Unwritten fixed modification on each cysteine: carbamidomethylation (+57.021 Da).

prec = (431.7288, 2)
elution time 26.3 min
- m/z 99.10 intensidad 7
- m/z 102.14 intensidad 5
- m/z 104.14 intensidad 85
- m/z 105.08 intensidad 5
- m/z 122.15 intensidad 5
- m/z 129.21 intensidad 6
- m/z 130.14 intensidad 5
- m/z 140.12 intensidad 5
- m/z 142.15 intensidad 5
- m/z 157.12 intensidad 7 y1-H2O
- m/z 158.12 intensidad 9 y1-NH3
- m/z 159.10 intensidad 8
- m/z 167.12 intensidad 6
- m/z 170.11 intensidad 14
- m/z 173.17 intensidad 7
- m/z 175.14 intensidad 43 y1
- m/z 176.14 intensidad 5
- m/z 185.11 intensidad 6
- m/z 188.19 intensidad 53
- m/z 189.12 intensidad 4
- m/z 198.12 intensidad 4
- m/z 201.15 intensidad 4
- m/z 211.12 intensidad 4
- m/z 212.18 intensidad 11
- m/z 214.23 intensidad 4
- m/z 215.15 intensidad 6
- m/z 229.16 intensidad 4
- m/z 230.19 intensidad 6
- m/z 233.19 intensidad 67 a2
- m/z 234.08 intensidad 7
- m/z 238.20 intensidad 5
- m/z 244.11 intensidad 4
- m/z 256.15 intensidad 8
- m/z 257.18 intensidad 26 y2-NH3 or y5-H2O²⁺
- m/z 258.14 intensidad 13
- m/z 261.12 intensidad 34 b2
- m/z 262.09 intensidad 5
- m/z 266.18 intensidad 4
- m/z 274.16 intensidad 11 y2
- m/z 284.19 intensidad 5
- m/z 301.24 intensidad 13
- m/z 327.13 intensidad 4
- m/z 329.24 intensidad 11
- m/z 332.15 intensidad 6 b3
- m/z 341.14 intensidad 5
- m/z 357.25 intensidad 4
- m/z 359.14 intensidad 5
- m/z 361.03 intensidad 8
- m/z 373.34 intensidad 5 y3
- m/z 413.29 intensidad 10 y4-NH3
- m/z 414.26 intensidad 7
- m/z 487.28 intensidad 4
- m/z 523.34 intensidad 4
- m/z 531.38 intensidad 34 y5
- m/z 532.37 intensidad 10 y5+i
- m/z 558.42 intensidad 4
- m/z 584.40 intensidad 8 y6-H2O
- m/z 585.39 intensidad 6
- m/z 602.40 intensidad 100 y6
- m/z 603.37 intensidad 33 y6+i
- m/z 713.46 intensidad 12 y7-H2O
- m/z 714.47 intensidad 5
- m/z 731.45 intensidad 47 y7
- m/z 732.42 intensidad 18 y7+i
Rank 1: MEATGVVR (prob. 99%)
Modified residues: none
Elemental formula: C35H63N11O12S
Calculated mass: 861.4378 Da
Error: +6.0 ppm
Intensity explained: 54%
Backbone bonds with an ion: 6 of 7
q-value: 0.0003
Source protein: Acetyl-CoA carboxylase, putative (Tb08.10K10.720, Q57YR7)
Measured neutral mass: 861.443 Da
Stretches of unproven order: T4-G5

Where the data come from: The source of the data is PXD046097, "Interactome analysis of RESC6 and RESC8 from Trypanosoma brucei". Species: Trypanosoma brucei. Sample details: strain: procyclic form 29-13; material: mitochondrial extract; extract: streptavidin pulldown of biotinylated proteins; genotype: RESC8-TurboID, RESC14 RNAi. Cleavage enzyme: trypsin. The instrument was Orbitrap Fusion Lumos, and the fragmentation method was HCD. Fragments were measured at unit resolution, so match them within 0.5 m/z.